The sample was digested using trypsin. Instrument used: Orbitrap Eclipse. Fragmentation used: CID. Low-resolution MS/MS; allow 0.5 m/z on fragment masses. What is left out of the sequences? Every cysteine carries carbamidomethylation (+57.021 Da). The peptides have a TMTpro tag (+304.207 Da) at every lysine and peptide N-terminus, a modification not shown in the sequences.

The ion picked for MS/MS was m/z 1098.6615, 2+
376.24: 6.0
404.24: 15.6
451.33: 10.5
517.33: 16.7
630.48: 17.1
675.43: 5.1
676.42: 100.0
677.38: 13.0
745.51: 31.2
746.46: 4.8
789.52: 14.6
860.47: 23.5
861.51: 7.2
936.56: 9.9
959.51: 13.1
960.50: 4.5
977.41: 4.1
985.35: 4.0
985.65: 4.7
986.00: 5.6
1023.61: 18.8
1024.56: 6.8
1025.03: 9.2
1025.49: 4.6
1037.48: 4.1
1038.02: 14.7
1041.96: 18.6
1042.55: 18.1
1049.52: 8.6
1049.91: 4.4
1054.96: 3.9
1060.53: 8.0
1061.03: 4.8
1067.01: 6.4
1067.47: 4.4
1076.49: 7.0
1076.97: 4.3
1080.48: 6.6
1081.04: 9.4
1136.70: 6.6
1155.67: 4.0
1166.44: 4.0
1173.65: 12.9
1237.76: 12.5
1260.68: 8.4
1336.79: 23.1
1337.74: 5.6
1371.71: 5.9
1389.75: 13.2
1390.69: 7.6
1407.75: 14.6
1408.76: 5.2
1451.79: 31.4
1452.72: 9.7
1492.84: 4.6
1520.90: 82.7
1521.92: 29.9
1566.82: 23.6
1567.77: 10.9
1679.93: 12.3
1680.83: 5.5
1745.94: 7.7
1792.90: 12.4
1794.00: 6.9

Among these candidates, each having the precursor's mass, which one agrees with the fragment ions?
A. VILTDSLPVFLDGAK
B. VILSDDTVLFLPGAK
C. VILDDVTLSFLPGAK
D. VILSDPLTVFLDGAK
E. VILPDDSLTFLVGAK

Answer: C

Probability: 99%
Ions assigned: 451.33 y1+ | 676.42 y4+ | 789.52 y5+ | 936.56 y6+ | 1023.61 y7+ | 1136.70 y8+ | 1237.76 y9+ | 1336.79 y10+ | 1451.79 y11+ | 1566.82 y12+ | 1679.93 y13+ | 1792.90 y14+ | 404.24 b1+ | 517.33 b2+ | 630.48 b3+ | 745.51 b4+ | 860.47 b5+ | 959.51 b6+ | 1060.53 b7+ | 1173.65 b8+ | 1260.68 b9+ | 1407.75 b10+ | 1520.90 b11+ | 1745.94 b14+ | 1042.55 b7-H2O+ | 1155.67 b8-H2O+ | 1389.75 b10-H2O+ | 376.24 a1+ | 1492.84 a11+ | 677.38 y4+ 13C | 746.46 b4+ 13C | 861.51 b5+ 13C | 960.50 b6+ 13C | 1024.56 y7+ 13C | 1337.74 y10+ 13C | 1390.69 b10-H2O+ 13C | 1408.76 b10+ 13C | 1452.72 y11+ 13C | 1521.92 b11+ 13C | 1567.77 y12+ 13C | 1680.83 y13+ 13C | 1794.00 y14+ 13C